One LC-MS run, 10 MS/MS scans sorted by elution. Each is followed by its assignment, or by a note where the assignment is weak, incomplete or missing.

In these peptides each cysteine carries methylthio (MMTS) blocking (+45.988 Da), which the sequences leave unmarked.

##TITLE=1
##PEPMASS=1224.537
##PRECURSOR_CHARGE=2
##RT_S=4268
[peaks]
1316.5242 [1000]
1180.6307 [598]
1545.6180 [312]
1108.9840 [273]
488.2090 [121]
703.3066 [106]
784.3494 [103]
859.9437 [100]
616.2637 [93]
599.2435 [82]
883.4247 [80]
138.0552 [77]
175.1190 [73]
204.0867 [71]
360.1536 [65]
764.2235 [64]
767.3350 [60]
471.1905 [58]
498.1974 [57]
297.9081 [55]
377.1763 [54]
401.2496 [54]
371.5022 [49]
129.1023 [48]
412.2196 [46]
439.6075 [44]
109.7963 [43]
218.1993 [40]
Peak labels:
- 1316.5242: y12
- 1545.6180: y14
- 360.1536: b4
- 488.2090: b5
- 616.2637: b6
- 703.3066: b7
- 129.1023: y1-H2O
- 471.1905: b5-NH3
- 599.2435: b6-NH3
- 784.3494: b8-H2O
- 883.4247: b9-H2O
Best match: TSGNQQSVVTQPSTGTNNDFCSK picked at isotope +2
Est. probability: 90%
Mods: only the fixed ones | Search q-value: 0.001 | Source protein: Amyloid beta A4 precursor protein-binding family B member 1-interacting protein (APBB1IP, Q5ZL23) | Stretches of unproven order: T1-N4, T10-Q11, P12-K23

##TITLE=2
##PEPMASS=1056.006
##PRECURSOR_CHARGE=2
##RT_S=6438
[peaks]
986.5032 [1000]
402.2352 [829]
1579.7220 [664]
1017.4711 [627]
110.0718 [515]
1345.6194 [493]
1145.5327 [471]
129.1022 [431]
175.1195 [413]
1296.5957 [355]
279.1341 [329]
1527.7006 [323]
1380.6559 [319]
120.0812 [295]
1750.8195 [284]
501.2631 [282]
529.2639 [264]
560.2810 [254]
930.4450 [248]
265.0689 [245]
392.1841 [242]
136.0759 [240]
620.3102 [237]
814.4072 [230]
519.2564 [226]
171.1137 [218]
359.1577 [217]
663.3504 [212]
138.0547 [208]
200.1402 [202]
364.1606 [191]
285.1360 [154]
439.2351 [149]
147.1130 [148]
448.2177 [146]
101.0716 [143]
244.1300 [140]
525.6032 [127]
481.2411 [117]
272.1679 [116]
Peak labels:
- 175.1195: y1
- 448.2177: y4
- 519.2564: y5
- 930.4450: y9
- 1017.4711: y10
- 1145.5327: y11
- 244.1300: b2
- 359.1577: b3
- 529.2639: b5
- 101.0716: immonium Q
- 120.0812: immonium F
Best match: KDDGISFSLQSGPAWAGSER picked at isotope +3
Est. probability: 90%
Mods: none | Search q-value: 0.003 | Stretches of unproven order: K1-D2, G4-I5, S6-L9, G12-W15, G17-E19

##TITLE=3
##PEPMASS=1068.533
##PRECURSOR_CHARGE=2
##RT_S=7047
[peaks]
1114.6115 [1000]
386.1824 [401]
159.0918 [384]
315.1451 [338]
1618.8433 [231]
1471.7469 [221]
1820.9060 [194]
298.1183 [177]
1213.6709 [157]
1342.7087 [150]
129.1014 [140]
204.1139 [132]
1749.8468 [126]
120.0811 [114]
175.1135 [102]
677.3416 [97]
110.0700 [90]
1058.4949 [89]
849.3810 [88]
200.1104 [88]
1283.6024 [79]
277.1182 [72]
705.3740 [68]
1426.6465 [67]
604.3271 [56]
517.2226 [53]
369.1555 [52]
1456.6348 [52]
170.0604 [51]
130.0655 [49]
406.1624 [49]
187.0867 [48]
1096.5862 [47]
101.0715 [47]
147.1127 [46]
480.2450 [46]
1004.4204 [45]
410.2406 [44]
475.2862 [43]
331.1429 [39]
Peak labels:
- 147.1127: y1
- 475.2862: y4
- 604.3271: y5
- 705.3740: y6
- 1114.6115: y10
- 1213.6709: y11
- 1342.7087: y12
- 1471.7469: y13
- 1618.8433: y14
- 1749.8468: y15
- 1820.9060: y16
- 315.1451: b2
- 386.1824: b3
- 517.2226: b4
- 129.1014: y1-H2O
- 1096.5862: y10-H2O
- 298.1183: b2-NH3
- 369.1555: b3-NH3
- 1004.4204: b8-NH3
- 277.1182: FE internal
- 331.1429: QAM internal
- 406.1624: FEE internal
- 410.2406: PAQL internal
- 101.0715: immonium Q
- 120.0811: immonium F
- 159.0918: immonium W
Best match: WQAMFEEVPAQLTEAEKK picked at isotope +1
Est. probability: 99%
Mods: none | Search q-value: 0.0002 | Stretches of unproven order: W1-Q2, P9-L12, A15-K17

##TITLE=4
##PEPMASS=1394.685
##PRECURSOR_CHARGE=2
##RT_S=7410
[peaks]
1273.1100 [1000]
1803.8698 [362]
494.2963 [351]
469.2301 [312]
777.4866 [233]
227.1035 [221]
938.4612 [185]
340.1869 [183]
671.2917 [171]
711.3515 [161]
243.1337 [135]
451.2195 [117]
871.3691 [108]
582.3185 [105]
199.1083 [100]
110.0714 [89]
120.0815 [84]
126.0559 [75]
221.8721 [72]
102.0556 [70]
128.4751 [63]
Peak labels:
- 494.2963: y4
- 777.4866: y7
- 1273.1100: y24²⁺
- 243.1337: b2
- 340.1869: b3
- 469.2301: b4
- 582.3185: b5
- 711.3515: b6
- 451.2195: b4-H2O
- 199.1083: EP-CO internal
- 227.1035: EP internal
- 671.2917: PELESD internal
- 102.0556: immonium E
- 110.0714: immonium H
- 120.0815: immonium F
Best match: IEPELESDAPVTSHDSSTN[Deamidated]GLISFIK picked at isotope +1
Est. probability: 90%
Mods: deamidation on N19 | Stretches of unproven order: I1-E2, S7-N19, G20-I22, S23-K26

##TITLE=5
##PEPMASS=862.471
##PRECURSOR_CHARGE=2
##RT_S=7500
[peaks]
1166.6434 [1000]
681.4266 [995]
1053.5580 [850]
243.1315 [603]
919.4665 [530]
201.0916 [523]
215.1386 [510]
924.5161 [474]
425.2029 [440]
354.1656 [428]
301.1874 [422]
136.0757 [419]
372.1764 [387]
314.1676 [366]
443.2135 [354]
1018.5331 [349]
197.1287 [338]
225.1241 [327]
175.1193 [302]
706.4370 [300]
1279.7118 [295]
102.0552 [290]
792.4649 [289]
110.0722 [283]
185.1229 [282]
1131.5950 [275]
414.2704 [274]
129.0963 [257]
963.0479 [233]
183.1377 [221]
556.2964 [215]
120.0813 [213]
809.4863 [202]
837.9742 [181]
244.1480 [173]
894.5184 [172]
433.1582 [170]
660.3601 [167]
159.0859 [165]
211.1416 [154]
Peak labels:
- 301.1874: y3
- 414.2704: y4
- 681.4266: y7
- 809.4863: y8
- 924.5161: y9
- 1053.5580: y10
- 1166.6434: y11
- 1279.7118: y12
- 243.1315: b2
- 372.1764: b3
- 443.2135: b4
- 556.2964: b5
- 792.4649: y8-NH3
- 225.1241: b2-H2O
- 354.1656: b3-H2O
- 425.2029: b4-H2O
- 102.0552: a1
- 215.1386: a2
Best match: ELEALLEDQPGLLGPK picked at isotope +2
Est. probability: 99%
Mods: none | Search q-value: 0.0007 | Stretches of unproven order: E1-L2, P10-L12, G14-K16

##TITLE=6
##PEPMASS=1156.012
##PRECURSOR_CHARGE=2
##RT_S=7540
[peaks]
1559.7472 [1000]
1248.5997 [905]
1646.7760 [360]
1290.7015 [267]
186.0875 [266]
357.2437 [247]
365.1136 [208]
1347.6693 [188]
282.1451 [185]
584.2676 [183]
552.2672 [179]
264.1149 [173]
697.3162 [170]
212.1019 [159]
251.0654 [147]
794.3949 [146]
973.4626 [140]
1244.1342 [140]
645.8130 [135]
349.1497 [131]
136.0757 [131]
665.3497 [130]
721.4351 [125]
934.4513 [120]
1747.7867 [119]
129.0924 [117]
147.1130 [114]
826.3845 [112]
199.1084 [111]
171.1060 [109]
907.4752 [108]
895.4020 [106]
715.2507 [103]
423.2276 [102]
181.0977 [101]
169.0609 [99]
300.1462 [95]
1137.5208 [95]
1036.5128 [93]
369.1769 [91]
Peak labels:
- 147.1130: y1
- 423.2276: y3
- 552.2672: y4
- 665.3497: y5
- 794.3949: y6
- 907.4752: y7
- 1036.5128: y8
- 1248.5997: y10
- 1347.6693: y11
- 1559.7472: y13
- 1646.7760: y14
- 973.4626: y17²⁺
- 181.0977: PT-H2O internal
- 199.1084: PT internal
- 212.1019: NP internal
Best match: TCNPTTSPDVPDELEIEFEK picked at isotope +1
Est. probability: 98%
Mods: only the fixed ones | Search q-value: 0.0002 | Source protein: Argininosuccinate synthase (ASS1, Q5ZJ23) | Stretches of unproven order: T1-N3, P4-T6, P8-D9, P11-D12, F18-E19

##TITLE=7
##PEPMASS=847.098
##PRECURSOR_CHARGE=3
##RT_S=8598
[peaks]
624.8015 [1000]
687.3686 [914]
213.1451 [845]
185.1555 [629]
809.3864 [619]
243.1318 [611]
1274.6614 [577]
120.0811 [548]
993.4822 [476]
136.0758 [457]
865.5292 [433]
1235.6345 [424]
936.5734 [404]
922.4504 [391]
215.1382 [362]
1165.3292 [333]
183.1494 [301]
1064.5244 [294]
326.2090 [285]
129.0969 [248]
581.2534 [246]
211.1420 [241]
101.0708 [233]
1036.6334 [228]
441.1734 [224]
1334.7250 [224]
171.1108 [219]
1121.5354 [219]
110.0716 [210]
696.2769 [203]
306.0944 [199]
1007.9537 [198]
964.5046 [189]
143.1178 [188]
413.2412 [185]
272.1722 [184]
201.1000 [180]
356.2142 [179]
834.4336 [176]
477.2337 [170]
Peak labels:
- 477.2337: y4
- 687.3686: y6
- 834.4336: y7
- 1064.5244: y9
- 1274.6614: y11
- 101.0708: immonium Q
- 120.0811: immonium F
- 136.0758: immonium Y
Best match: VILAEFDYNAQPLETFPIDQSK picked at isotope +1
Est. probability: 60%

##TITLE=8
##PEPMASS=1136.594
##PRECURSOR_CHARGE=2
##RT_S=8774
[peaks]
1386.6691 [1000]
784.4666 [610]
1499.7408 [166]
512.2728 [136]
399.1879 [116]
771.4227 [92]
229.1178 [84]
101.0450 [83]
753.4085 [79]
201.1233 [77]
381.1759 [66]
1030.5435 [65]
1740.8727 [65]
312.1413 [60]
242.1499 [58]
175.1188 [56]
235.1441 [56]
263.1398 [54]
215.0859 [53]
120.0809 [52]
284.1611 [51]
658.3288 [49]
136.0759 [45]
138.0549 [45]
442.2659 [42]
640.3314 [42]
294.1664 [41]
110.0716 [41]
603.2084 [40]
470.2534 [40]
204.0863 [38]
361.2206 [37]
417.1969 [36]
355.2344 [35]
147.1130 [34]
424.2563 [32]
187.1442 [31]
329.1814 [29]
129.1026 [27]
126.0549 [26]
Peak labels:
- 175.1188: y1
- 361.2206: y3
- 784.4666: y7
- 1030.5435: y9
- 1386.6691: y13
- 1499.7408: y14
- 1740.8727: y16
- 229.1178: b2
- 417.1969: b4
- 658.3288: b6
- 771.4227: b7
- 399.1879: b4-H2O
- 512.2728: b5-H2O
- 640.3314: b6-H2O
- 753.4085: b7-H2O
- 201.1233: a2
- 242.1499: IQ internal
- 329.1814: SIQ internal
- 355.2344: IQL internal
- 424.2563: PNVL internal
- 442.2659: SIQL internal
- 603.2084: PSGDMD internal
Best match: DLTSIQLLPSGDMDPNVLSVR picked at isotope +2
Est. probability: 99%
Mods: none | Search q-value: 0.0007 | Source protein: RAB3 GTPase activating non-catalytic protein subunit 2 (RAB3GAP2, A0A8V0YUG4) | Stretches of unproven order: D1-L2, T3-S4, P9-D12, M13-D14, P15-L18, S19-V20

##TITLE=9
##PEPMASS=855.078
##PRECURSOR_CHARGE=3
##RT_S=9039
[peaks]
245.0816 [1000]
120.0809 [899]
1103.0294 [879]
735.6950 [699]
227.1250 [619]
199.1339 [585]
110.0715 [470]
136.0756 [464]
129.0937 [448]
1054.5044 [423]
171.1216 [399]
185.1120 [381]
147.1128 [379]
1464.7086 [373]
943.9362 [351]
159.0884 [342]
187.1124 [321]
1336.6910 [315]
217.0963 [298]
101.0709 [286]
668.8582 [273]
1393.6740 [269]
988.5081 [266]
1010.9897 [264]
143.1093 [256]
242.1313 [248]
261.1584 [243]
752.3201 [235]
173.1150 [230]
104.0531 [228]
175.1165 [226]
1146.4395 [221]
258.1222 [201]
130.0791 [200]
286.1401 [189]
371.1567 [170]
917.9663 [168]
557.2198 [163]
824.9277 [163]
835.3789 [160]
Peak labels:
- 147.1128: y1
- 1393.6740: y11
- 1464.7086: y12
- 824.9277: y14²⁺
- 917.9663: y16²⁺
- 1010.9897: y18²⁺
- 1054.5044: y19²⁺
- 1103.0294: y20²⁺
- 735.6950: y20³⁺
- 371.1567: PSGE internal
- 557.2198: PSGEGE internal
- 101.0709: immonium Q
- 110.0715: immonium H
- 120.0809: immonium F
Best match: EDIPSGEGEAIATSQHWFAFLEK picked at isotope +1
Est. probability: 90%
Mods: none | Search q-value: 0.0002 | Source protein: Astrocytic phosphoprotein PEA-15 (LOC107049501, A0A3Q2UPE8) | Stretches of unproven order: E1-I3, G6-E7, G8-E9, A10-I11, T13-E22

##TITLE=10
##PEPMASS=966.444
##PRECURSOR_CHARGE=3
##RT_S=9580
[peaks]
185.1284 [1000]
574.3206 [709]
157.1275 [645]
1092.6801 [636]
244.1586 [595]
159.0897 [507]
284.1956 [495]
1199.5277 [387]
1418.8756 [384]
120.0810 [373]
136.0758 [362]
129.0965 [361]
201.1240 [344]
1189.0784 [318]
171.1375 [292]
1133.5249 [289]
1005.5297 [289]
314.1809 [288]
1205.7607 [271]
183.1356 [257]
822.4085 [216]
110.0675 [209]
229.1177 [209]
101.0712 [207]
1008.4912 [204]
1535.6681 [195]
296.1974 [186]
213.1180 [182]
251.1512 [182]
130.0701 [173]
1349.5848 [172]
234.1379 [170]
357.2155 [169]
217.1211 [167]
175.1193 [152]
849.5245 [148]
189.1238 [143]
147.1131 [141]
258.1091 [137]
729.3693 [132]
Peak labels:
- 147.1131: y1
- 574.3206: y5
- 1133.5249: y9
- 1349.5848: y11
- 1535.6681: y12
- 1199.5277: y19²⁺
- 185.1284: b2
- 284.1956: b3
- 217.1211: y2-NH3
- 136.0758: immonium Y
- 159.0897: immonium W
Best match: AIVVDPLN[Deamidated]GWMYWTDWEEDPKDSK picked at isotope +2
Est. probability: 90%
Mods: deamidation on N8 | Source protein: Low-density lipoprotein receptor-related protein 1 (LRP1, P98157) | Stretches of unproven order: A1-I2, V4-D5, P6-Y12, T14-D15, W16-D19, P20-S23

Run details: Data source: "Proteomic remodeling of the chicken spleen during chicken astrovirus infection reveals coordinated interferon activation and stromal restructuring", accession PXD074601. Organism: Gallus gallus. Spleen homogenized in SDS buffer, FASP digestion with trypsin/LysC after TCEP reduction and MMTS alkylation; nanoAcquity UPLC RP-18 160 min gradient, Q Exactive, data-dependent top-12 MS/MS, label-free quantification. Sample details: strain: specific-pathogen-free White Leghorn; material: spleen; time: 4 days post-infection. Digestion enzyme: trypsin. The mass spectrometer used for acquisition was Q Exactive.